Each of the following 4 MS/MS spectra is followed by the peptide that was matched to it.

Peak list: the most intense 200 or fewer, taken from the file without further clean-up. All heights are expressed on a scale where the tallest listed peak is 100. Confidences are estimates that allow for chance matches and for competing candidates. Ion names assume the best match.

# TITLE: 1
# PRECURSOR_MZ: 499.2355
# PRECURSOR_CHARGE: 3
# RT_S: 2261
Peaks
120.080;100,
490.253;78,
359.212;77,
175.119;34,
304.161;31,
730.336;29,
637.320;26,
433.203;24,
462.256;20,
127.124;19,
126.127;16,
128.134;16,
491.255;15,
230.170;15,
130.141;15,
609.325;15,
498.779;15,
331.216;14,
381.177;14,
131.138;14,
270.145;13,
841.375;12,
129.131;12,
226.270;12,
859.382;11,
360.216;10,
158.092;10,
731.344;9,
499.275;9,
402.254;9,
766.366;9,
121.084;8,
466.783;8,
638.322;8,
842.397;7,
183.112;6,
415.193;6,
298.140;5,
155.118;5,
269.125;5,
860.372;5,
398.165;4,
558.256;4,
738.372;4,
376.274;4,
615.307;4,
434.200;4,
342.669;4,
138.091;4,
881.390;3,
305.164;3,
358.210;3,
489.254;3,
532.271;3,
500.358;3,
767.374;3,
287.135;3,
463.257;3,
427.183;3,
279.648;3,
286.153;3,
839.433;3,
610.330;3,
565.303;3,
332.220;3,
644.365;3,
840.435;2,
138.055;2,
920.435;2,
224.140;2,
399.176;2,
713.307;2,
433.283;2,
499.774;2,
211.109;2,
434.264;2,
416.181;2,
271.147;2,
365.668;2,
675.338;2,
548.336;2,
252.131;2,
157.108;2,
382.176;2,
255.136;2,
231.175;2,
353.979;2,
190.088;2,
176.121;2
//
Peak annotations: 175.119 is y1 +R, 304.161 is y2 +E, 433.203 is y3 +E, 532.271 is y4 +V, 615.307 is y5 +T[-18.0106], 730.336 is y6 +D, 365.668 is y6^2, 859.382 is y7 +E, 359.212 is b1 +[+229.1629]-E, 490.253 is b2 +M, 637.320 is b3 +F, 766.366 is b4 +E, 881.390 is b5 +D, 157.108 is y1-H2O, 158.092 is y1-NH3, 286.153 is y2-H2O, 287.135 is y2-NH3, 415.193 is y3-H2O, 416.181 is y3-NH3, 713.307 is y6-NH3, 841.375 is y7-H2O, 331.216 is a1, 462.256 is a2, 609.325 is a3, 738.372 is a4, 155.118 is T[-18.0106]V-CO internal, 183.112 is T[-18.0106]V internal, 298.140 is DT[-18.0106]V internal, 427.183 is EDT[-18.0106]V internal, 120.080 is immonium F, 230.170 is cleaved tag, 126.127 is reporter ion, 127.124 is reporter ion, 128.134 is reporter ion, 129.131 is reporter ion, 130.141 is reporter ion, 131.138 is reporter ion, 121.084 is immonium F+i, 176.121 is y1+i, 231.175 is cleaved tag+i, 305.164 is y2+i, 332.220 is a1+i, 360.216 is b1+i, 463.257 is a2+i, 491.255 is b2+i, 610.330 is a3+i, 638.322 is b3+i, 731.344 is y6+i, 767.374 is b4+i
Sequence: [+229.1629]-EMFEDT[-18.0106]VEER
Estimated confidence: probable
Formula: C61[13C]4H99N14[15N]O23S
Precursor mass error: -1.1 ppm
Intensity explained: 80%
Organism: Homo sapiens
Precursor neutral mass: 1494.685 Da

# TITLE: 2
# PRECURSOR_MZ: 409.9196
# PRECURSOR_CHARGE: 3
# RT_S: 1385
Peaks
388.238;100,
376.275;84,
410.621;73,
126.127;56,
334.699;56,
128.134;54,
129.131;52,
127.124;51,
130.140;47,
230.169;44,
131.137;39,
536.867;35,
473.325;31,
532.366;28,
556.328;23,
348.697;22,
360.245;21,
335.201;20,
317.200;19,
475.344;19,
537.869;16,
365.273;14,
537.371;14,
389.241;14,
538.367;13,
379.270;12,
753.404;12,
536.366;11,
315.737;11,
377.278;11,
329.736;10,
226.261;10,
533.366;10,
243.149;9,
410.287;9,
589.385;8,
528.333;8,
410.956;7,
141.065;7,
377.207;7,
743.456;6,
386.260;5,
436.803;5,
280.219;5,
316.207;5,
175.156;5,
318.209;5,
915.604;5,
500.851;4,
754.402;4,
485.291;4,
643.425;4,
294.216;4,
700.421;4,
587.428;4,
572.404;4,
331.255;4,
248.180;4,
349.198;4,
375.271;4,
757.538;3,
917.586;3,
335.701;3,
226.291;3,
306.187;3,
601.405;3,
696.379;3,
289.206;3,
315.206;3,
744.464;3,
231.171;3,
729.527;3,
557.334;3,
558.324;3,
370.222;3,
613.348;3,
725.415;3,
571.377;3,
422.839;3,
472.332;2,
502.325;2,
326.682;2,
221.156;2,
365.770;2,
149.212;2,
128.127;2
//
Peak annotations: 376.275 is y1 +K[+229.1629], 475.344 is y2 +V, 532.366 is y3 +G, 589.385 is y4 +G, 743.456 is y6 +AT[-18.0106], 317.200 is b1 +[+229.1629]-S, 388.238 is b2 +A, 485.291 is b3 +P, 556.328 is b4 +A, 696.379 is b6 +T[-18.0106]G, 753.404 is b7 +G, 571.377 is y4-H2O, 370.222 is b2-H2O, 289.206 is a1, 360.245 is a2, 528.333 is a4, 725.415 is a7, 141.065 is T[-18.0106]G internal, 230.169 is cleaved tag, 126.127 is reporter ion, 127.124 is reporter ion, 128.127 is reporter ion, 128.134 is reporter ion, 129.131 is reporter ion, 130.140 is reporter ion, 131.137 is reporter ion, 231.171 is cleaved tag+i, 377.278 is y1+i, 389.241 is b2+i, 533.366 is y3+i, 557.334 is b4+i, 744.464 is y6+i, 754.402 is b7+i
Sequence: [+229.1629]-SAPAT[-18.0106]GGVK[+229.1629]
Estimated confidence: probable
Formula: C49[13C]8H96N12[15N]2O15
Precursor mass error: -1.5 ppm
Intensity explained: 60%
Precursor neutral mass: 1226.737 Da

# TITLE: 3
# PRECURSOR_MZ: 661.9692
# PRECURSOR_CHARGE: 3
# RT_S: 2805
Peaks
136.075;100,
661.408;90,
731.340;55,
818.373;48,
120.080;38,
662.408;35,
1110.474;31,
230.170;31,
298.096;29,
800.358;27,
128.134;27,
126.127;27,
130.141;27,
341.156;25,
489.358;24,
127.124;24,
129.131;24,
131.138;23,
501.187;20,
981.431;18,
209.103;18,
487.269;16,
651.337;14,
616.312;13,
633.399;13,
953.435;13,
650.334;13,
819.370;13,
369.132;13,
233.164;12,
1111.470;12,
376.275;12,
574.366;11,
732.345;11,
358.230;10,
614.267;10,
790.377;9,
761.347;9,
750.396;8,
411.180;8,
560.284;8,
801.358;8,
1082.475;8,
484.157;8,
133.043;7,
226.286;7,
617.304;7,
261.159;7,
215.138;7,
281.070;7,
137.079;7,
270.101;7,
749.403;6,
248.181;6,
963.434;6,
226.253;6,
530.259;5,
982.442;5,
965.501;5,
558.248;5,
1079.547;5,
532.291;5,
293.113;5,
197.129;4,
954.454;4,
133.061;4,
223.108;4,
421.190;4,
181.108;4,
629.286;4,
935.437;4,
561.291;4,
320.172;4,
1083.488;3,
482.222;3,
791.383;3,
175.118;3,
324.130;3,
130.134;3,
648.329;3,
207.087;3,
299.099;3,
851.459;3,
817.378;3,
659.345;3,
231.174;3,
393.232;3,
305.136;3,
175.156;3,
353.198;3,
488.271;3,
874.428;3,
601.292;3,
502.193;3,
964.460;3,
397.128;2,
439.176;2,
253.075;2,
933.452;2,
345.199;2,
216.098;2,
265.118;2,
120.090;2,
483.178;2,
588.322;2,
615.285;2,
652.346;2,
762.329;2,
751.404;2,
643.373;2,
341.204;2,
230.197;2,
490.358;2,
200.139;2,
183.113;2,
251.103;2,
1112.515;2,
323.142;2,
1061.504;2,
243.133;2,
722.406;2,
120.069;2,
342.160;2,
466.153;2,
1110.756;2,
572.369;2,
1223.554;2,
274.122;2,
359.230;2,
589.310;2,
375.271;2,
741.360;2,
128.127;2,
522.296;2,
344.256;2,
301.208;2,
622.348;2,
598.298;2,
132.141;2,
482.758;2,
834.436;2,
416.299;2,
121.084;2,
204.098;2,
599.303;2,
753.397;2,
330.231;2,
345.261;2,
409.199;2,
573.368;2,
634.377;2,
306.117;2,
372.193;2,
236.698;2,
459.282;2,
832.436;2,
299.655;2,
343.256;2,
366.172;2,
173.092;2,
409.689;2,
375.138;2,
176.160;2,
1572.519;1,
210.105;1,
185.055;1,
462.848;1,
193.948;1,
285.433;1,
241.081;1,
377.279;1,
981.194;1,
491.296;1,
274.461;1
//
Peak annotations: 133.061 is y1 +N, 204.098 is y2 +A, 341.156 is y3 +H, 501.187 is y4 +C[+57.0215], 614.267 is y5 +I, 761.347 is y6 +F, 874.428 is y7 +I, 358.230 is b1 +[+229.1629]-Q, 487.269 is b2 +E, 616.312 is b3 +E, 731.340 is b4 +D, 818.373 is b5 +S, 981.431 is b6 +Y, 1110.474 is b7 +E, 1223.554 is b8 +I, 324.130 is y3-NH3, 483.178 is y4-H2O, 484.157 is y4-NH3, 598.298 is b3-H2O, 800.358 is b5-H2O, 963.434 is b6-H2O, 330.231 is a1, 459.282 is a2, 588.322 is a3, 790.377 is a5, 953.435 is a6, 1082.475 is a7, 181.108 is HA-CO internal, 209.103 is HA internal, 215.138 is EI-CO internal, 223.108 is SY-CO internal, 233.164 is IF-CO internal, 243.133 is EI internal, 251.103 is SY internal, 261.159 is IF internal, 265.118 is YE-CO internal, 270.101 is C[+57.0215]H-CO internal, 274.122 is IC[+57.0215] internal, 293.113 is YE internal, 298.096 is C[+57.0215]H internal, 369.132 is C[+57.0215]HA internal, 411.180 is IC[+57.0215]H internal, 421.190 is FIC[+57.0215] internal, 558.248 is FIC[+57.0215]H internal, 120.080 is immonium F, 133.043 is immonium C(cam), 136.075 is immonium Y, 230.170 is cleaved tag, 126.127 is reporter ion, 127.124 is reporter ion, 128.127 is reporter ion, 128.134 is reporter ion, 129.131 is reporter ion, 130.134 is reporter ion, 130.141 is reporter ion, 131.138 is reporter ion, 121.084 is immonium F+i, 132.141 is reporter ion+i, 137.079 is immonium Y+i, 210.105 is HA internal+i, 231.174 is cleaved tag+i, 299.099 is C[+57.0215]H internal+i, 342.160 is y3+i, 359.230 is b1+i, 488.271 is b2+i, 502.193 is y4+i, 732.345 is b4+i, 791.383 is a5+i, 801.358 is b5-H2O+i, 819.370 is b5+i, 982.442 is b6+i, 1083.488 is a7+i, 1111.470 is b7+i
Sequence: [+229.1629]-QEEDSYEIFIC[+57.0215]HAN
Estimated confidence: secure
Formula: C83[13C]4H127N20[15N]O30S
Precursor mass error: -1.3 ppm
Intensity explained: 66%
Organism: Homo sapiens
Precursor neutral mass: 1982.886 Da
Cleavage: one end was not made by the enzyme

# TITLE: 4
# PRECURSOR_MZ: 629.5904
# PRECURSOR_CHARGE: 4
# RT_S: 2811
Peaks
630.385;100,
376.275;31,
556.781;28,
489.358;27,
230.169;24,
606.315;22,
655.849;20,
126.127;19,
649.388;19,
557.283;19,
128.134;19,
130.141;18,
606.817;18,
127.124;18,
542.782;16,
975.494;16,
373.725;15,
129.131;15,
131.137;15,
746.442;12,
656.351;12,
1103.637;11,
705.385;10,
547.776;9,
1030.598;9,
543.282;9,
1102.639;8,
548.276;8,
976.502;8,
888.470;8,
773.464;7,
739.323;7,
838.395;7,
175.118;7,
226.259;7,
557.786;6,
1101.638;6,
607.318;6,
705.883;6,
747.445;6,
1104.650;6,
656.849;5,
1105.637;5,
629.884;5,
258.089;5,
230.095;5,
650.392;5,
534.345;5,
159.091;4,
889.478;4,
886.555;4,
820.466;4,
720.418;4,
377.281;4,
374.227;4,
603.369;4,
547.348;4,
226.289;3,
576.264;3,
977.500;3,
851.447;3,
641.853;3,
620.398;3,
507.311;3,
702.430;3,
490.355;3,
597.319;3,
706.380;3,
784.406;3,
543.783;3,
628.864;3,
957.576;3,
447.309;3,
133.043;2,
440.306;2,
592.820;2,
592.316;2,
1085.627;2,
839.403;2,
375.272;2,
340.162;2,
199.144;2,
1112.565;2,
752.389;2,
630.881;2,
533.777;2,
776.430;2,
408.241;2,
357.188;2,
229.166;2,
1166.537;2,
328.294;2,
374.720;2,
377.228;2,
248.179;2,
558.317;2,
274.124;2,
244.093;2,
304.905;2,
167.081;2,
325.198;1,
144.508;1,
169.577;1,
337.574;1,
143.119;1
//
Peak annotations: 376.275 is y1 +K[+229.1629], 489.358 is y2 +L, 649.388 is y3 +C[+57.0215], 325.198 is y3^2, 746.442 is y4 +P, 373.725 is y4^2, 547.348 is b3 +[+229.1629]-FLG, 888.470 is b6 +PED, 975.494 is b7 +S, 1112.565 is b8 +H, 556.781 is b8^2, 606.315 is b9^2 +V, 655.849 is b10^2 +V, 705.385 is b11^2 +V, 547.776 is b8-H2O^2, 199.144 is VV internal, 230.095 is PC[+57.0215]-CO internal, 258.089 is PC[+57.0215] internal, 274.124 is C[+57.0215]L internal, 133.043 is immonium C(cam), 230.169 is cleaved tag, 126.127 is reporter ion, 127.124 is reporter ion, 128.134 is reporter ion, 129.131 is reporter ion, 130.141 is reporter ion, 131.137 is reporter ion, 374.227 is y4^2+i, 377.281 is y1+i, 548.276 is b8-H2O^2+i, 557.283 is b8^2+i, 557.786 is b8^2+2i, 606.817 is b9^2+i, 607.318 is b9^2+2i, 650.392 is y3+i, 656.351 is b10^2+i, 656.849 is b10^2+2i, 705.883 is b11^2+i, 706.380 is b11^2+2i, 747.445 is y4+i, 889.478 is b6+i, 976.502 is b7+i, 977.500 is b7+2i
Sequence: [+229.1629]-FLGPEDSHVVVASNSPC[+57.0215]LK[+229.1629] as its M+1 isotope
Estimated confidence: secure
Formula: C106[13C]8H182N26[15N]2O33S
Intensity explained: 60%
Organism: Homo sapiens
Precursor neutral mass: 2514.332 Da (M+1 peak)

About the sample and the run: The sample was sourced from Homo sapiens. Sample conditions: strain: SaOS-2; material: osteosarcoma cells; tmt mix: MST4 overexpression and empty vector control, three replicates each. The enzyme used for digestion was trypsin. The measurements used Orbitrap Fusion as the mass spectrometer and HCD for fragmentation.